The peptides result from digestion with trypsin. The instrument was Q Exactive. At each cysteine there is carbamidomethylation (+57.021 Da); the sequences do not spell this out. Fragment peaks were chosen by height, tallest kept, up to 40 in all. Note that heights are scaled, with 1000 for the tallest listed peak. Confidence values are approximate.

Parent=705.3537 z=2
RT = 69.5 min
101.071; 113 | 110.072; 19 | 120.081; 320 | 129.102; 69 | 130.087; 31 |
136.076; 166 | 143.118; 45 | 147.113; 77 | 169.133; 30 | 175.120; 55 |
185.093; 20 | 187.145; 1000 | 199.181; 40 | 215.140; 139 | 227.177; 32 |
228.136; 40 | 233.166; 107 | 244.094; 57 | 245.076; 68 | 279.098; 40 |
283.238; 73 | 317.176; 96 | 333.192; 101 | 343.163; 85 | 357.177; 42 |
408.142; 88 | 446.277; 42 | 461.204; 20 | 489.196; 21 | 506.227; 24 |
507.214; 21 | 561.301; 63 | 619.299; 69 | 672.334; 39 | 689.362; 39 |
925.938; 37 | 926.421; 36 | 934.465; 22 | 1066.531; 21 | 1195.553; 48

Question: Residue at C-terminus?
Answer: Lysine, i.e. K.

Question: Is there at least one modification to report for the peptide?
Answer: No.

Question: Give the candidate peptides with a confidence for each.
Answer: TIEDYVQDIWK, secure

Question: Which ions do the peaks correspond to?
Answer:
187.145 a2
136.076 immonium Y
215.140 b2
101.071 immonium Q
333.192 y2
408.142 int. EDY
343.163 int. VQD
147.113 y1
129.102 y1-H2O
245.076 int. ED
561.301 y4
244.094 int. QD
1195.553 y9
446.277 y3
357.177 int. QDI
228.136 int. VQ
279.098 int. DY
689.362 y5
672.334 y5-NH3
130.087 y1-NH3
506.227 int. DYVQ
934.465 y7-NH3
1066.531 y8

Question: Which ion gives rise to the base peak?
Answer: The m/z 187.145 peak is a2, meaning the first 2 residues (TI), charge 1+, minus CO.

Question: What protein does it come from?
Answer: Alpha-1,4 glucan phosphorylase (glgP, A0A0B7H314, Treponema phagedenis), residues 800 to 810.

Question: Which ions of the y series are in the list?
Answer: y1, y2, y3, y4, y5, y8 and y9.